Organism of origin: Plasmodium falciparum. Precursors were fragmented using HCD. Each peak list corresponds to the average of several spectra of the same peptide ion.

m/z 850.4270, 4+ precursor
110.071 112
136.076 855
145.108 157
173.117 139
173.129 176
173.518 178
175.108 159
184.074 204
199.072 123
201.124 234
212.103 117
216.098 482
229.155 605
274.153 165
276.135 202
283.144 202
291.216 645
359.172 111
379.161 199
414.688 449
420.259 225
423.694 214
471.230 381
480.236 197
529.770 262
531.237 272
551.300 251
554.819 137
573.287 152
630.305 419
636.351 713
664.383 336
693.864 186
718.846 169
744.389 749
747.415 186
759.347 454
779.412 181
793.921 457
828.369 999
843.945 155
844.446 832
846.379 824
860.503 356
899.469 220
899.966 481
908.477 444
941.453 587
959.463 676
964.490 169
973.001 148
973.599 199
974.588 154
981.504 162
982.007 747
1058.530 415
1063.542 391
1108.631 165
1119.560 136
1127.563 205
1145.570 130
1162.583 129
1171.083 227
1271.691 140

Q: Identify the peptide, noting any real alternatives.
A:
1) (+144.10)-EPC(+57.02)VESLVSQYFQTVTDYGK(+144.10)DLMEK(+144.10) (confidence 0.99)

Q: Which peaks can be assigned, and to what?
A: [(136.076, "immonium Y"), (145.108, "tag ion"), (173.129, "internal SL-CO"), (201.124, "internal SL"), (216.098, "internal SQ"), (274.153, "b1"), (276.135, "internal FQ"), (291.216, "y1"), (379.161, "internal SQY"), (420.259, "y2"), (531.237, "b3"), (551.300, "y3"), (554.819, "y7^2"), (630.305, "b4"), (636.351, "y8^2"), (664.383, "y4"), (693.864, "y9^2"), (744.389, "y10^2"), (759.347, "b5"), (779.412, "y5"), (793.921, "y11^2"), (828.369, "b6-H2O"), (844.446, "y12^2"), (846.379, "b6"), (899.469, "y13-H2O^2"), (899.966, "y13-NH3^2"), (908.477, "y13^2"), (941.453, "b7-H2O"), (959.463, "b7"), (973.001, "y14-H2O^2"), (982.007, "y14^2"), (1058.530, "b8"), (1063.542, "y15^2"), (1108.631, "y7"), (1127.563, "y16^2"), (1145.570, "b9"), (1162.583, "y17-NH3^2"), (1171.083, "y17^2"), (1271.691, "y8")]